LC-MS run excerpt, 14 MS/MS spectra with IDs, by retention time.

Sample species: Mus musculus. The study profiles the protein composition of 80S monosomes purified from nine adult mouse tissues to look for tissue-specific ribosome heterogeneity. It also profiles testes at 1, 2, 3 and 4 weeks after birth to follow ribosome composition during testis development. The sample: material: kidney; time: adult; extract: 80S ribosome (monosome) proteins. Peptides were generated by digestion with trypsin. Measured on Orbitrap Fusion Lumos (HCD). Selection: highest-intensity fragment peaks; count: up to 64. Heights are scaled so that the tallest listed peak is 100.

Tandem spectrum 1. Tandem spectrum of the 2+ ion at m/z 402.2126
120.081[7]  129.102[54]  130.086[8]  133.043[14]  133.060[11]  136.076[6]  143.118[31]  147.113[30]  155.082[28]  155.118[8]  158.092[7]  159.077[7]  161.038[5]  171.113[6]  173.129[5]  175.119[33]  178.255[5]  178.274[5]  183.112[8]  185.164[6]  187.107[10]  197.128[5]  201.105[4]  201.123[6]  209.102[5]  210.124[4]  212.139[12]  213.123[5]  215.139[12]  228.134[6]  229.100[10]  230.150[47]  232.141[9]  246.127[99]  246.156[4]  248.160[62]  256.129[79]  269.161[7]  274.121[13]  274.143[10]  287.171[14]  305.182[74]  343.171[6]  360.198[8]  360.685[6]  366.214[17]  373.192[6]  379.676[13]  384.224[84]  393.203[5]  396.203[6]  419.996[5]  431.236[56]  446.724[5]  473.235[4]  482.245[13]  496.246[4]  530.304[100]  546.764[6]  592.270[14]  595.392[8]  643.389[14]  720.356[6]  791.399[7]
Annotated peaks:
- y1, 175.119
- y2, 232.141
- y3, 360.198
- y4, 431.236
- y5, 530.304
- y6, 643.389
- b2, 274.121
- b3, 373.192
- y1-NH3, 158.092
- y3-NH3, 343.171
- a1, 133.043
- a2, 246.127
Sequence: C(cam)LVAQGR
Certainty: confident
Close rivals: none
Cleavages seen: 6 of 6

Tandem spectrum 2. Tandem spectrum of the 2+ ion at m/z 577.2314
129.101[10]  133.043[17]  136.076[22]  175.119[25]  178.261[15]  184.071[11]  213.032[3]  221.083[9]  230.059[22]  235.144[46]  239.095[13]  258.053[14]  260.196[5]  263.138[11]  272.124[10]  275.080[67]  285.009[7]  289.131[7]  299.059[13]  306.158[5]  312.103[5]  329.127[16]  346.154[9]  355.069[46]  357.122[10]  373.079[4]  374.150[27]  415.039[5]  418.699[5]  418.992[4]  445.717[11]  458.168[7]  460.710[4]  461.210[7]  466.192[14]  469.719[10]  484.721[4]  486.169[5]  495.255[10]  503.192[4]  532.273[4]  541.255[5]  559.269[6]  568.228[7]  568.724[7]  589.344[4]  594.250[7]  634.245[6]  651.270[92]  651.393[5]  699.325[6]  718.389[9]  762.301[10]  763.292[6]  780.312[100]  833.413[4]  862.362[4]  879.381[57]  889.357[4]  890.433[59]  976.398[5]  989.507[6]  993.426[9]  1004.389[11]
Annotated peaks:
- y1, 175.119
- y2, 306.158
- y3, 466.192
- y4, 594.250
- y5, 651.270
- y6, 780.312
- y7, 879.381
- y8, 993.426
- b2, 275.080
- b3, 374.150
- b4, 503.192
- y2-NH3, 289.131
- y5-NH3, 634.245
- y6-H2O, 762.301
- y6-NH3, 763.292
- y7-NH3, 862.362
- y8-NH3, 976.398
- b2-NH3, 258.053
- b3-NH3, 357.122
- b4-NH3, 486.169
- a1, 133.043
- a3, 346.154
- prec-H2O(2+), 568.228
- prec-H2O(2+) M+1, 568.724
Sequence: C(cam)NVEGQC(cam)MR
Certainty: confident
Close rivals: none
Cleavages seen: 8 of 8

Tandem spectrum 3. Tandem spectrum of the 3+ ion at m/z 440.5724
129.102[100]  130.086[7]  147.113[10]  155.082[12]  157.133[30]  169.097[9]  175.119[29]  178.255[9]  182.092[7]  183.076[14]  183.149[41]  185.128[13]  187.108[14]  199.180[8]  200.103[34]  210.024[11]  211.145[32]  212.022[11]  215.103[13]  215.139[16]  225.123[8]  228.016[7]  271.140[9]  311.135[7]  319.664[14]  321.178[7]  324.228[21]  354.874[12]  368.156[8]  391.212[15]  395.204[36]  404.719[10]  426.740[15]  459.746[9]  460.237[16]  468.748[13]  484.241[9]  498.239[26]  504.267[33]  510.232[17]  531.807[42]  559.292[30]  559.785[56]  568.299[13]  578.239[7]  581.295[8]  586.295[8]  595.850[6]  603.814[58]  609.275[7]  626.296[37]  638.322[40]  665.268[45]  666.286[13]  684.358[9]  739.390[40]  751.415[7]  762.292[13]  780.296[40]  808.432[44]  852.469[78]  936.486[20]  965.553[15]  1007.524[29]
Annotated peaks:
- y1, 175.119
- y3, 395.204
- y4, 510.232
- y5, 638.322
- y5(2+), 319.664
- y6, 751.415
- y7, 808.432
- y7(2+), 404.719
- y8, 936.486
- y8(2+), 468.748
- y9, 1007.524
- y9(2+), 504.267
- y10(2+), 568.299
- y11(2+), 603.814
- b2, 185.128
- y8-H2O(2+), 459.746
- y8-NH3(2+), 460.237
- y10-H2O(2+), 559.292
- y10-NH3(2+), 559.785
- a2, 157.133
- int AQA, 271.140
Sequence: IAQAQGLKDGYR
Certainty: confident
Close rivals: none
Cleavages seen: 10 of 11
Probable co-eluting peptide: MKPILLQGHER (3+, m/z 441.25): y4 498.239, y5 626.296, y6 739.390, y7 852.469, y8 965.553

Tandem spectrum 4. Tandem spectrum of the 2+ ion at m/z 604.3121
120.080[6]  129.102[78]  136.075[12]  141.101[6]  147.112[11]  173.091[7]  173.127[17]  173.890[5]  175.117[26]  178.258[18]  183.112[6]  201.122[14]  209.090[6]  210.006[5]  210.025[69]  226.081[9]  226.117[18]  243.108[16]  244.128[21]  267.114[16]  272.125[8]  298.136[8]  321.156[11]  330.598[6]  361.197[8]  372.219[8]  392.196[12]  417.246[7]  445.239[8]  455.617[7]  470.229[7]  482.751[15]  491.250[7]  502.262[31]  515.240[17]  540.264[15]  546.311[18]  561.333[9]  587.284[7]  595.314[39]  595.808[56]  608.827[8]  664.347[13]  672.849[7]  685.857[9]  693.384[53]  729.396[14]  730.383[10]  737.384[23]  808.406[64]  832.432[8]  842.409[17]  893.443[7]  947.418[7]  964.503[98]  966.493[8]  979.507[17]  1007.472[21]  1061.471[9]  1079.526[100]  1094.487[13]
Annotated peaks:
- y1, 175.117
- y2, 361.197
- y4, 546.311
- y5, 693.384
- y6, 808.406
- y8, 964.503
- y8(2+), 482.751
- y9, 1079.526
- y9(2+), 540.264
- b2, 244.128
- b5, 515.240
- y7-H2O(2+), 445.239
- b2-H2O, 226.117
- prec-H2O(2+), 595.314
- int DGV, 272.125
- Imm-F, 120.080
Sequence: KDGVDFGKWR
Certainty: confident
Close rivals: none
Cleavages seen: 7 of 9

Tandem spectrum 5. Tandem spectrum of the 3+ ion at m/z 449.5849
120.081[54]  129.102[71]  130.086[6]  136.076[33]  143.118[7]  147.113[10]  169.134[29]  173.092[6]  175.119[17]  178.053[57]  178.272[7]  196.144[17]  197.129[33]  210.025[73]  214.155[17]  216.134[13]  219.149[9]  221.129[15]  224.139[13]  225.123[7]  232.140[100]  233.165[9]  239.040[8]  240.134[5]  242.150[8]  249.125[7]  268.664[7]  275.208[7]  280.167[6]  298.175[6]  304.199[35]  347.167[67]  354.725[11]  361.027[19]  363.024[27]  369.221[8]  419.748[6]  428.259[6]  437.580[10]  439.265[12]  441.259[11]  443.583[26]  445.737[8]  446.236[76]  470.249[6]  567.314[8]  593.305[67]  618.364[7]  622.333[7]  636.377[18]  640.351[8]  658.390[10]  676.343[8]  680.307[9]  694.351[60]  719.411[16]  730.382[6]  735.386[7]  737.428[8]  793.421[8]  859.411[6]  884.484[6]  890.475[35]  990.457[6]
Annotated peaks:
- y1, 175.119
- y2, 232.140
- y3, 347.167
- y4, 446.236
- y5, 593.305
- y6, 694.351
- y7, 793.421
- y8, 890.475
- y8(2+), 445.737
- b2, 242.150
- y6-H2O, 676.343
- b2-H2O, 224.139
- b2-NH3, 225.123
- b4-H2O, 439.265
- b5-H2O(2+), 268.664
- b6-NH3, 636.377
- b8-NH3, 884.484
- a2, 214.155
- prec-H2O(3+), 443.583
- int PV-CO, 169.134
- int PV, 197.129
- int SK, 216.134
- int TF-CO, 221.129
- int TF, 249.125
- int PVT-H2O, 280.167
- int PVT, 298.175
- Imm-F, 120.081
Sequence: QLSKPVTFVDGR
Certainty: confident
Close rivals: none
Cleavages seen: 9 of 11

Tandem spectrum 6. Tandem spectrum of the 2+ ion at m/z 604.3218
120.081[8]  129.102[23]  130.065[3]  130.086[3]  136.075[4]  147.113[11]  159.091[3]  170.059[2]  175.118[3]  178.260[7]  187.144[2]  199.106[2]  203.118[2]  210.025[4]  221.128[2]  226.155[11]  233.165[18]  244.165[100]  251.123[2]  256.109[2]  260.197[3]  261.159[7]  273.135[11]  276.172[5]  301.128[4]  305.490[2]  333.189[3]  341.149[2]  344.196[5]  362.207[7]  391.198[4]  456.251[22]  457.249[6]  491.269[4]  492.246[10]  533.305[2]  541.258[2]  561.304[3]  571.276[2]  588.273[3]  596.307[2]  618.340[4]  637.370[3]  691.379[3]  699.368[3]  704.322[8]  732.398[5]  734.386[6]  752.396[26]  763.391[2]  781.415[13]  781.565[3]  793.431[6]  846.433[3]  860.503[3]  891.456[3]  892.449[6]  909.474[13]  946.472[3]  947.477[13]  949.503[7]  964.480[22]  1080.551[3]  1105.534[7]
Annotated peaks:
- y1, 147.113
- y2, 244.165
- y4, 456.251
- y5, 571.276
- y6, 699.368
- y7, 846.433
- y8, 947.477
- b2, 261.159
- b3, 362.207
- b5, 637.370
- b6, 752.396
- b8, 964.480
- y1-H2O, 129.102
- y1-NH3, 130.086
- y2-H2O, 226.155
- b3-H2O, 344.196
- b4-H2O, 491.269
- b6-H2O, 734.386
- b8-H2O, 946.472
- a2, 233.165
- int FK, 276.172
- int FKD, 391.198
- int TFKD, 492.246
- Imm-F, 120.081
Sequence: FLTFKDPDPK
Certainty: confident
Close rivals: none
Cleavages seen: 7 of 9

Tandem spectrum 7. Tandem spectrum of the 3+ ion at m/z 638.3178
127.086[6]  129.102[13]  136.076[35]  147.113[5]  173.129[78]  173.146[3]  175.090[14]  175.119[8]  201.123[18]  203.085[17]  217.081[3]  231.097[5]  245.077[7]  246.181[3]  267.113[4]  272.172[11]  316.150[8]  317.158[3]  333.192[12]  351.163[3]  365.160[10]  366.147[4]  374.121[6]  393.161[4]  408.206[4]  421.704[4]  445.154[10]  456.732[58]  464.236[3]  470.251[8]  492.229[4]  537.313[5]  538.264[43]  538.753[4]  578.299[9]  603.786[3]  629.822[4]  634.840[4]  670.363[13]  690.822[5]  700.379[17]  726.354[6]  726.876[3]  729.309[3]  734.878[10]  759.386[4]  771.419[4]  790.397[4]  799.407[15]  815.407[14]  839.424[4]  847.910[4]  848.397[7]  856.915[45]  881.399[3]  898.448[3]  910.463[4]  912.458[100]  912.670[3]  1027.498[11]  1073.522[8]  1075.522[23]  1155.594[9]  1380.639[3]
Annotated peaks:
- y1, 147.113
- y2, 333.192
- y3, 470.251
- y5, 670.363
- y7, 898.448
- y8, 1027.498
- y9, 1155.594
- y9(2+), 578.299
- y10(2+), 634.840
- y12(2+), 734.878
- y13(2+), 799.407
- y14(2+), 856.915
- b2, 201.123
- b3, 316.150
- y1-H2O, 129.102
- y13-H2O(2+), 790.397
- y14-H2O(2+), 847.910
- y14-NH3(2+), 848.397
- a2, 173.129
- int DEE, 374.121
- int DEEA, 445.154
Sequence: SLDEEAIKENNSIHWK
Certainty: confident
Close rivals: none
Cleavages seen: 11 of 15
Probable co-eluting peptide: HEMPPHIYAITDTAYR (3+, m/z 638.98): y1 175.119, b6 729.309, y7 839.424, y8 910.463, y9 1073.522

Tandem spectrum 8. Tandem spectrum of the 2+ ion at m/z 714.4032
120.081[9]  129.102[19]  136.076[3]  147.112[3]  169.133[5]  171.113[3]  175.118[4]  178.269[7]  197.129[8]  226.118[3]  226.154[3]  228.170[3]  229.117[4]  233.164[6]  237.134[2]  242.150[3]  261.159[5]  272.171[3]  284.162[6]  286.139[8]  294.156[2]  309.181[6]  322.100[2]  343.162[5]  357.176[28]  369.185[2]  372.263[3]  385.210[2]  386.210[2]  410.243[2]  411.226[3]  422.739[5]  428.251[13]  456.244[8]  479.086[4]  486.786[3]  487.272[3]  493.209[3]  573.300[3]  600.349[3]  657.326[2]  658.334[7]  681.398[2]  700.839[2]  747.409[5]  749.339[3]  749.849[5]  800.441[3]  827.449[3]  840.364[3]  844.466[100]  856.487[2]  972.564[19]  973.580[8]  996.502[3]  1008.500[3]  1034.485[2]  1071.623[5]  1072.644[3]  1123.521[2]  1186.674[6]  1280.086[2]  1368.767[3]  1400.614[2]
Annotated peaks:
- y1, 175.118
- y2, 272.171
- y3, 386.210
- y4, 487.272
- y5, 600.349
- y6, 747.409
- y7, 844.466
- y7(2+), 422.739
- y8, 972.564
- y8(2+), 486.786
- y9, 1071.623
- y10, 1186.674
- b3, 242.150
- b4, 357.176
- b5, 456.244
- b7, 681.398
- y3-NH3, 369.185
- y7-NH3, 827.449
- b6-NH3(2+), 284.162
- a5, 428.251
- int GL, 171.113
- int KP, 226.154
- int VK, 228.170
- int LD, 229.117
- int FI-CO, 233.164
- int FI, 261.159
- int GLD, 286.139
- int GLDV, 385.210
- int PFITN, 573.300
- Imm-F, 120.081
Sequence: AGLDVKPFITNPR
Certainty: confident
Close rivals: none
Cleavages seen: 10 of 12

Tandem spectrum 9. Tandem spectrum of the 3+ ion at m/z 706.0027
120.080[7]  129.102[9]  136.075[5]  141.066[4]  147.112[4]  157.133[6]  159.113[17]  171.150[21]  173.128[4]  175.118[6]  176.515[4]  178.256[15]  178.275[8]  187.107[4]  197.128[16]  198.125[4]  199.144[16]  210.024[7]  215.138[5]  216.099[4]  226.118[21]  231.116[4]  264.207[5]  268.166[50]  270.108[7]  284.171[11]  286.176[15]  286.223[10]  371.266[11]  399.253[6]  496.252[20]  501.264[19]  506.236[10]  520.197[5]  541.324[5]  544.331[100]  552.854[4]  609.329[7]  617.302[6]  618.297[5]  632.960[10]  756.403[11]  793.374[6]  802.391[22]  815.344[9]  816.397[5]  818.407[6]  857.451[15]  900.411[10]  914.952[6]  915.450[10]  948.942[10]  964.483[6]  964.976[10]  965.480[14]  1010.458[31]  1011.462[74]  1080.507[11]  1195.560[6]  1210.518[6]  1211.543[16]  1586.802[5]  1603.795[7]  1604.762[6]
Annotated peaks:
- y1, 147.112
- y2, 284.171
- y4, 496.252
- y5, 609.329
- y6, 756.403
- y7, 857.451
- y14, 1603.795
- y14(2+), 802.391
- y16(2+), 914.952
- y1-H2O, 129.102
- y14-H2O(2+), 793.374
- b2-H2O, 141.066
- b3-H2O, 270.108
- Imm-F, 120.080
- Imm-Y, 136.075
- y16(2+) M+1, 915.450
Sequence: ASEPQPSGYDNLTFLPDHK
Certainty: fairly confident
Close rivals: none
Cleavages seen: 8 of 18

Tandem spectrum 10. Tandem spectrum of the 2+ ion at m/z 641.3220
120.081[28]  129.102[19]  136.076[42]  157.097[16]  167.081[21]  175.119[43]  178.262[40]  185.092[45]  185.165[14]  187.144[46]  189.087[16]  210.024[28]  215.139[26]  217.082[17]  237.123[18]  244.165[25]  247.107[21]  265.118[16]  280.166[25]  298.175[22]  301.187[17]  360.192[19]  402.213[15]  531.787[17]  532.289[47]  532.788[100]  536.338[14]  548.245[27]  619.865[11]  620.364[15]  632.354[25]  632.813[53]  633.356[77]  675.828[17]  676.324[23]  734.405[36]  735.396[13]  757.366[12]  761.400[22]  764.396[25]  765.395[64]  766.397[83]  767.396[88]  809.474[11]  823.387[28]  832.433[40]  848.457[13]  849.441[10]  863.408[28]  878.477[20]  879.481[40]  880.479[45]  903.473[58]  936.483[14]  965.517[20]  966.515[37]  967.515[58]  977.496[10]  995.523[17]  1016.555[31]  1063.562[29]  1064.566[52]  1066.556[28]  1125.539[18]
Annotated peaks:
- y1, 175.119
- y6, 734.405
- y9, 1125.539
- b4, 548.245
- b7, 863.408
- y3-NH3, 402.213
- prec-NH3(2+), 632.813
- Imm-F, 120.081
Sequence: RFEDMIAPFR
Certainty: fairly confident
Close rivals: none
Cleavages seen: 4 of 9

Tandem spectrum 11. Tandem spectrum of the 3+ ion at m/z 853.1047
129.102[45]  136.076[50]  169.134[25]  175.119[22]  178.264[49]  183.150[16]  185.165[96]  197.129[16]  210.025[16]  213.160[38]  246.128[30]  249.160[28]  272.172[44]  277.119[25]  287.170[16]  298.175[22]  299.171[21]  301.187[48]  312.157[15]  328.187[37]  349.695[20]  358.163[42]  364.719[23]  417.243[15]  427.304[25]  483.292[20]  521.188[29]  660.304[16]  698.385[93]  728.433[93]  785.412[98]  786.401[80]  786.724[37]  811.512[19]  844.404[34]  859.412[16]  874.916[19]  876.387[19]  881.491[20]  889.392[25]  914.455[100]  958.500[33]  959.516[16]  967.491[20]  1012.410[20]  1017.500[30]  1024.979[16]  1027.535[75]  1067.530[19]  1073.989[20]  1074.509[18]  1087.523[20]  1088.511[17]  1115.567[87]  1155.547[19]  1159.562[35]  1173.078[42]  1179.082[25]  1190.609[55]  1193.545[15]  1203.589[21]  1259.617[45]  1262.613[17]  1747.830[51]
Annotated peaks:
- y1, 175.119
- y2, 272.172
- y6, 698.385
- y6(2+), 349.695
- y7, 785.412
- y8, 914.455
- y9, 1027.535
- y10, 1190.609
- y16, 1747.830
- y19(2+), 1017.500
- y21(2+), 1115.567
- y22(2+), 1173.078
- b2, 213.160
- b3, 328.187
- a2, 185.165
- int PV-CO, 169.134
- int PV, 197.129
- int TGK, 287.170
- int PVT, 298.175
- int DPV, 312.157
- int PVTGK, 483.292
- Imm-Y, 136.076
Sequence: VIDPVTGKPC(cam)AGTAYLESPLSEPR
Certainty: fairly confident
Close rivals: none
Cleavages seen: 11 of 23

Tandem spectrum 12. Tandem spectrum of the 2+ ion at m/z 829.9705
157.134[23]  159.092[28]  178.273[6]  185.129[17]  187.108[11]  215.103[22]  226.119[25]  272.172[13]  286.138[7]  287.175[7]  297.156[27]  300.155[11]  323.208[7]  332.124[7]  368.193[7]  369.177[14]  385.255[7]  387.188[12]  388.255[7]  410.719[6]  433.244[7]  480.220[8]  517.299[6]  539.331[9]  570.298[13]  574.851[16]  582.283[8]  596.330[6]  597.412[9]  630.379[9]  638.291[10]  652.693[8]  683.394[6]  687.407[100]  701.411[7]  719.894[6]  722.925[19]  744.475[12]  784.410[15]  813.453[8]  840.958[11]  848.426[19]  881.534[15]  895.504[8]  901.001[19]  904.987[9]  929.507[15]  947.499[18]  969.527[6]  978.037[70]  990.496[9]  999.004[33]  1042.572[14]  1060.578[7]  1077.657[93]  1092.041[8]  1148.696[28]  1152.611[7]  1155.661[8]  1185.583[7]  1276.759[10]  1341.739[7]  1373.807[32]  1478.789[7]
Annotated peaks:
- y2, 272.172
- y3, 385.255
- y5, 597.412
- y6, 744.475
- y7, 881.534
- y9, 1077.657
- y9(2+), 539.331
- y10, 1148.696
- y10(2+), 574.851
- y11, 1276.759
- y12, 1373.807
- y12(2+), 687.407
- y13(2+), 722.925
- b2, 215.103
- b3, 286.138
- b6, 582.283
- a2, 187.108
- int PQ, 226.119
- int APQ, 297.156
- int APQA, 368.193
Sequence: DVAPQAPVHFLVIPR
Certainty: confident
Close rivals: none
Cleavages seen: 10 of 14

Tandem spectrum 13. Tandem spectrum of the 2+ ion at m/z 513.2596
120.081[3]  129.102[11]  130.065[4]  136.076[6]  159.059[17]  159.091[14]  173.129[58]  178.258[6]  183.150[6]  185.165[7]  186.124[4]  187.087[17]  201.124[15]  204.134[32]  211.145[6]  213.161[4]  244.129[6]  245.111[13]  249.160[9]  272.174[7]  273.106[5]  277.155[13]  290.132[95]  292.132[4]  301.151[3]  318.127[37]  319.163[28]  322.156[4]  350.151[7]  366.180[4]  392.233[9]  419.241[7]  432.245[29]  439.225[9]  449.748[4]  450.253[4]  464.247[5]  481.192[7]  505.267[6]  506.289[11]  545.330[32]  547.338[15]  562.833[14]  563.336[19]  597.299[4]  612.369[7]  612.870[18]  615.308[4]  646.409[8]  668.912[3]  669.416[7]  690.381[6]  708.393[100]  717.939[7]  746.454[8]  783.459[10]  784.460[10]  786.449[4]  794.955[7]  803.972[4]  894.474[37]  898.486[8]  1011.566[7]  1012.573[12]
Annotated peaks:
- y2, 204.134
- y3, 319.163
- y4, 432.245
- y5, 545.330
- y6, 708.393
- y7, 894.474
- b2, 318.127
- b3, 481.192
- y1-H2O, 129.102
- y2-H2O, 186.124
- y3-H2O, 301.151
- y6-H2O, 690.381
- y7-NH3(2+), 439.225
- a2, 290.132
- int YL-CO, 249.160
- int YL, 277.155
- int WY-CO, 322.156
- int WY, 350.151
- int YLLD, 505.267
- Imm-Y, 136.076
- Imm-W, 159.091
Sequence: MWYLLDGK
Certainty: confident
Close rivals: none
Cleavages seen: 6 of 7
Probable co-eluting peptide: TVSGVNGPLVILDHVKFPR (4+, m/z 512.80): b2 201.124, y2 272.174, y3 419.241, y4 547.338, b7 615.308, y6 783.459, y7 898.486

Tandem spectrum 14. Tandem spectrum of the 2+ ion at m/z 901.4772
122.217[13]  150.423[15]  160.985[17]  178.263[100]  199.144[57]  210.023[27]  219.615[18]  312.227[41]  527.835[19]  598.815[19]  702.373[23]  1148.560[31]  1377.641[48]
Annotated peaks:
- y10, 1148.560
- y12, 1377.641
- b2, 199.144
- b3, 312.227
Sequence: VVLLTQEMDAGIQAWK
Certainty: fairly confident
Close rivals: none
Cleavages seen: 4 of 15